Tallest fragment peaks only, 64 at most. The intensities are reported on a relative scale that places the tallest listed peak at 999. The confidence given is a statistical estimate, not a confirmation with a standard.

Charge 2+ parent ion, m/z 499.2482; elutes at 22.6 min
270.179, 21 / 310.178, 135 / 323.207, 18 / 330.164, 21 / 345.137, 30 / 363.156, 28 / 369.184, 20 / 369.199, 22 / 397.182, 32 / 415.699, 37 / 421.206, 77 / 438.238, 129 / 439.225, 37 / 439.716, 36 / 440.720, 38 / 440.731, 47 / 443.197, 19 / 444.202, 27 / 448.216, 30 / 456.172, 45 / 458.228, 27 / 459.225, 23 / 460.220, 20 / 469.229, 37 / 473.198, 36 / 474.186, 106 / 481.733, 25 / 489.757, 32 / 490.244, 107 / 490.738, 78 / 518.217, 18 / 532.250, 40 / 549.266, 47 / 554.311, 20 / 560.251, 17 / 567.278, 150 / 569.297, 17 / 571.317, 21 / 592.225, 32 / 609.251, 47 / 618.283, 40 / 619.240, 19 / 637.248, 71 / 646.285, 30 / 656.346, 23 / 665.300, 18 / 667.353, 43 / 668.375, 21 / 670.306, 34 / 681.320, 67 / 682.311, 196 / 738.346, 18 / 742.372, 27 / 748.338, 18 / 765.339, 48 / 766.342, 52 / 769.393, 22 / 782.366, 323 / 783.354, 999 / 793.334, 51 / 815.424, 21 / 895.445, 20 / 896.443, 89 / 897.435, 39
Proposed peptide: TLTN[+0.9840]EQYK
Conf.: confident, 98%
PTMs: deamidation on N4; Elemental formula: C43H68N10O17; Calculated mass: 996.4764 Da; Cleavages seen: 6 of 7; Neutral mass: 996.482 Da; Stretches of unproven order: Y7-K8
Ions assigned: 310.178 [y2] | 438.238 [y3] | 567.278 [y4] | 682.311 [y5] | 783.354 [y6] | 896.443 [y7] | 560.251 [b5] | 421.206 [y3-NH3] | 549.266 [y4-H2O] | 765.339 [y6-H2O] | 766.342 [y6-NH3] | 439.716 [y7-H2O 2+] | 670.306 [b6-H2O] | 490.244 [precursor-H2O 2+] | 490.738 [precursor-NH3 2+] | 474.186 [internal-TN[+0.9840]EQ]

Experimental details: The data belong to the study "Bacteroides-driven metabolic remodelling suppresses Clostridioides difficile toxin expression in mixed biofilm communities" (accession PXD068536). The sample was sourced from Phocaeicola dorei CL02T00C15. The sample: strain: CL02T00C15; medium: SAB+ broth. The enzyme used for digestion was trypsin. The experiment used timsTOF Pro as its mass spectrometer.